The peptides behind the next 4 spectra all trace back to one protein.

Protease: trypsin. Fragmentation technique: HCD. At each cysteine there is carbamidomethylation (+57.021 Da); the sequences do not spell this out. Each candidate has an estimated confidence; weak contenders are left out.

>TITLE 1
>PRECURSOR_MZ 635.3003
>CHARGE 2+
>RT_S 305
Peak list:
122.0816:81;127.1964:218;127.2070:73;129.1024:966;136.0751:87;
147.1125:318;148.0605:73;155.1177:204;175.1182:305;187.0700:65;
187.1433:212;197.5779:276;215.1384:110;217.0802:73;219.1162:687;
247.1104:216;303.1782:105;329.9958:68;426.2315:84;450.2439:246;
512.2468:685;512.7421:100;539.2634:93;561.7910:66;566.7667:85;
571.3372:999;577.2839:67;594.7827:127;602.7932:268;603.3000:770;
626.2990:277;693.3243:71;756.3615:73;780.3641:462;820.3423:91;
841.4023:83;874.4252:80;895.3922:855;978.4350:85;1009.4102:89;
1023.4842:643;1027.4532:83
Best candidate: M(ox)VKDSQDFAGR [very high]
Labelled peaks: y1 at 175.12, a2 at 219.12, b2 at 247.11, y3 at 303.18, b4-CH4SO at 426.23, y4 at 450.24, y9(2+) at 512.25, y10(2+) at 561.79, precursor-CH4SO(2+) at 603.30, precursor-H2O(2+) at 626.30, y6 at 693.32, y7 at 780.36, b7 at 820.34, y8 at 895.39, y9 at 1023.48

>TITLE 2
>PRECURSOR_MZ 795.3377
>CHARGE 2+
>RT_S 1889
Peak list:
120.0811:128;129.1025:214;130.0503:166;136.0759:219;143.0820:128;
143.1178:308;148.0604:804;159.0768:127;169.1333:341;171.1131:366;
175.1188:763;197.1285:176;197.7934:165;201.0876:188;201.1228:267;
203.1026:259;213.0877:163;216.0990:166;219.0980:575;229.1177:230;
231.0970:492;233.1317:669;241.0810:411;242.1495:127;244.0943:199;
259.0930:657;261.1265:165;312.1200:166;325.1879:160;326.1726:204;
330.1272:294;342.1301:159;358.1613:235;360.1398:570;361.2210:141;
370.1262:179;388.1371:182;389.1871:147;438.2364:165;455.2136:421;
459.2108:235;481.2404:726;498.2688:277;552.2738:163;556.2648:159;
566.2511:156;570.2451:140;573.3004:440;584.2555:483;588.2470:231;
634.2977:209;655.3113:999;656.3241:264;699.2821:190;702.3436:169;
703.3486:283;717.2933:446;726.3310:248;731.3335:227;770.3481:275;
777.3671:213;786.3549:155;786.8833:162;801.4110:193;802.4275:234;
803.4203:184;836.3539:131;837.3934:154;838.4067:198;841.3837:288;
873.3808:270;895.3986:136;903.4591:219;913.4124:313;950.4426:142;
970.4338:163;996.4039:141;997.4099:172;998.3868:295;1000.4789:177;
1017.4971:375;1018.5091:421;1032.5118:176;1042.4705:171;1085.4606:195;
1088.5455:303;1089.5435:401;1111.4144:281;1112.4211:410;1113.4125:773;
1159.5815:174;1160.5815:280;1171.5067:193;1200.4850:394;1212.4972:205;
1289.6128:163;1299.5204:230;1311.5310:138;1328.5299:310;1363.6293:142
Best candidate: TEEVEEPVEEEAAE [very high]
Labelled peaks: y1-H2O at 130.05, y1 at 148.06, y2-H2O at 201.09, a2 at 203.10, b2-H2O at 213.09, y2 at 219.10, b2 at 231.10, internal EEA-H2O at 312.12, internal EPV at 326.17, internal EEA at 330.13, b3-H2O at 342.13, internal EEV at 358.16, b3 at 360.14, internal EEE-H2O at 370.13, internal EEE at 388.14, internal VEEP at 455.21, b4 at 459.21, b5-H2O at 570.25, internal PVEEE at 584.26, b5 at 588.25, b6-H2O at 699.28, b6 at 717.29, y8 at 873.38, b8-H2O at 895.40, b8 at 913.41, b9 at 1042.47, b10 at 1171.51

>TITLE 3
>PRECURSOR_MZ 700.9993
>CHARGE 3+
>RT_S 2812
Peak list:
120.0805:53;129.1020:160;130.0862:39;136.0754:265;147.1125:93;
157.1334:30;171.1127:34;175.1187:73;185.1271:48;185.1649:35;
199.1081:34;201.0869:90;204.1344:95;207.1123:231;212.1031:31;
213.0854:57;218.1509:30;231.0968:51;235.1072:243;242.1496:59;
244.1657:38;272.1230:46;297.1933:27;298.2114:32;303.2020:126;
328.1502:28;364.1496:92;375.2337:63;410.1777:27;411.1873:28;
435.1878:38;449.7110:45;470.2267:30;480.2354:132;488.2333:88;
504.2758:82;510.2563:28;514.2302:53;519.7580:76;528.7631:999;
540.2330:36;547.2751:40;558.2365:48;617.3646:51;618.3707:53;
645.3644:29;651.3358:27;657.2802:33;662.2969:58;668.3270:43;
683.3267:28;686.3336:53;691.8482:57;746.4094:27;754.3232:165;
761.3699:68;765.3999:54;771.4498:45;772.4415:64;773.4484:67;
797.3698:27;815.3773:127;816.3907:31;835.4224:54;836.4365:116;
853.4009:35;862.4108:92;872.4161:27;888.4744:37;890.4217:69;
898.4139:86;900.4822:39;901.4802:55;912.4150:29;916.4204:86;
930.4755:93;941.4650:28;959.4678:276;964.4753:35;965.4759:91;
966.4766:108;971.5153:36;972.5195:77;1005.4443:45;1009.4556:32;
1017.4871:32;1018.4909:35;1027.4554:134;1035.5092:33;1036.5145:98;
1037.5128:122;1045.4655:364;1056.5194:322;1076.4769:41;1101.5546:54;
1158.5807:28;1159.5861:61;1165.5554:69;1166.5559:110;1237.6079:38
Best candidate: KTEEPTETEPPTVDEDVGK [very high]
Labelled peaks: y1-H2O at 129.10, y1-NH3 at 130.09, y1 at 147.11, internal PT-CO at 171.11, internal PT at 199.11, y2 at 204.13, internal TE-H2O at 213.09, internal TE at 231.10, internal DVG at 272.12, y3 at 303.20, internal EPT at 328.15, b8-H2O(2+) at 449.71, b4-H2O at 470.23, y9(2+) at 480.24, b4 at 488.23, internal PPTVD at 510.26, b9-H2O(2+) at 514.23, y10-H2O(2+) at 519.76, y10(2+) at 528.76, y5 at 547.28, internal PTETE at 558.24, y6 at 662.30, b6-H2O at 668.33, b6 at 686.33, y7 at 761.37, b7-H2O at 797.37, b7 at 815.38, y8 at 862.41, b8-H2O at 898.41, b8 at 916.42, y9 at 959.47, b9-H2O at 1027.46, b9 at 1045.47, y10 at 1056.52

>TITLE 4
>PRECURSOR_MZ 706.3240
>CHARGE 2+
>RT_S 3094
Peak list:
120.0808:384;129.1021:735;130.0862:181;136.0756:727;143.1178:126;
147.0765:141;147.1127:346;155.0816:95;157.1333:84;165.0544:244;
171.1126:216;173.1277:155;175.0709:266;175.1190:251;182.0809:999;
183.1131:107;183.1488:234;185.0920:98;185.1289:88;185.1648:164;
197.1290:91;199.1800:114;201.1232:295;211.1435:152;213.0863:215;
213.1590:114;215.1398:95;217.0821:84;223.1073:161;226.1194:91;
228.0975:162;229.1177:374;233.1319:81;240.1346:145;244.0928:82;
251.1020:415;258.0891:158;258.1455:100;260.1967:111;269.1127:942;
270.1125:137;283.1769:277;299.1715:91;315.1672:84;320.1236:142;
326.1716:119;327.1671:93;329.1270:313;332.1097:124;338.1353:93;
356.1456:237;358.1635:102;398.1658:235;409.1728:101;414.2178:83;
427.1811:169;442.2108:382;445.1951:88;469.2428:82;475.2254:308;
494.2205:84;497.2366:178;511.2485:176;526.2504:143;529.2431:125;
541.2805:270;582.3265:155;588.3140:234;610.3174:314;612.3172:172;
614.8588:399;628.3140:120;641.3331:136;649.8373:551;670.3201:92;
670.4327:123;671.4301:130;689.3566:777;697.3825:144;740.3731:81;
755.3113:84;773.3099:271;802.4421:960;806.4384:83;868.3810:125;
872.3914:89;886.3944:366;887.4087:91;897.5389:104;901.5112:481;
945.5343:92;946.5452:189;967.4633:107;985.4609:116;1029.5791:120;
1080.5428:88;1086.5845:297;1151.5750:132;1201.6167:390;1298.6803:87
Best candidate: LDESPCALVASSY [very high]
Labelled peaks: immonium Y at 136.08, y1 at 182.08, a2 at 201.12, b2 at 229.12, internal VAS-H2O at 240.13, y2-H2O at 251.10, internal VAS at 258.15, y2 at 269.11, internal PCA at 329.13, internal DES at 332.11, y3-H2O at 338.14, y3 at 356.15, b3 at 358.16, y4-H2O at 409.17, y4 at 427.18, internal PCAL at 442.21, b4 at 445.20, y5 at 526.25, internal PCALV at 541.28, internal PCALVA at 612.32, b7-H2O at 755.31, b7 at 773.31, b8-H2O at 868.38, b8 at 886.39, y9 at 967.46, b9 at 985.46

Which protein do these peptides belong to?
Endoplasmin (Hsp90b1, A0A2B4RPD3).

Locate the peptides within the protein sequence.
KTEEPTETEPPTVDEDVGK (26-44), TEEVEEPVEEEAAE (292-305), LDESPCALVASSY (669-681), MVKDSQDFAGR (757-767).

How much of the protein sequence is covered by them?
The protein has 855 residues and they cover 57 of them (7%).